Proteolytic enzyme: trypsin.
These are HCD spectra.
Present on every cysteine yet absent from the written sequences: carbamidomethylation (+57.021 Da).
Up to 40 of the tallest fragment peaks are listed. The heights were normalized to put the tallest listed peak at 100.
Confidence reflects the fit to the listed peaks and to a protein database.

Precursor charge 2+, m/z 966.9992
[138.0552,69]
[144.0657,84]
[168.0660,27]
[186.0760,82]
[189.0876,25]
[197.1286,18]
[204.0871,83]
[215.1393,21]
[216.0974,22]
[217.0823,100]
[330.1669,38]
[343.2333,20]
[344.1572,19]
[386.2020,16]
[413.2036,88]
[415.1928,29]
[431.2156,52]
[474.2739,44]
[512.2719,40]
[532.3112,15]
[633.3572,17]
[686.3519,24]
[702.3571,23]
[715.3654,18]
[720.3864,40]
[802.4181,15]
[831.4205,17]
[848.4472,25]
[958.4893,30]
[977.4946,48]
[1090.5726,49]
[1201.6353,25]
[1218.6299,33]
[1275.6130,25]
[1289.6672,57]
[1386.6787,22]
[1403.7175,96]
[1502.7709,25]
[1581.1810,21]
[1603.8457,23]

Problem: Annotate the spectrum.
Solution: 189.0876 a2+; 197.1286 int IT-H2O; 215.1393 int IT; 216.0974 int QS; 217.0823 b2+; 330.1669 b3+; 386.2020 int EQK; 413.2036 b4-H2O+; 431.2156 b4+; 512.2719 b5-H2O+; 532.3112 y4+; 633.3572 y5+; 702.3571 y12++; 715.3654 b7+; 720.3864 y6+; 802.4181 y14++; 831.4205 y7-NH3+; 848.4472 y7+; 958.4893 prec-NH3++; 977.4946 y8+; 1090.5726 y9+; 1218.6299 y10+; 1289.6672 y11+; 1386.6787 y12-NH3+; 1403.7175 y12+; 1502.7709 y13+; 1603.8457 y14+

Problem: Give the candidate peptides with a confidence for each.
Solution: SEITVNAQLEQSTEQKK
Estimated probability: 0.99

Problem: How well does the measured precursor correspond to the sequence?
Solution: The theoretical m/z is 966.9973, which gives an error of +2.0 ppm.

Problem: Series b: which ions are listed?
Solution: b2, b3, b4 and b7.

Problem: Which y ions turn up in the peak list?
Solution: y4, y5, y6, y7, y8, y9, y10, y11, y12, y13 and y14.

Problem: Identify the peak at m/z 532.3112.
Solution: The peak at m/z 532.3112 is y4+: the last 4 residues (EQKK), charge 1+.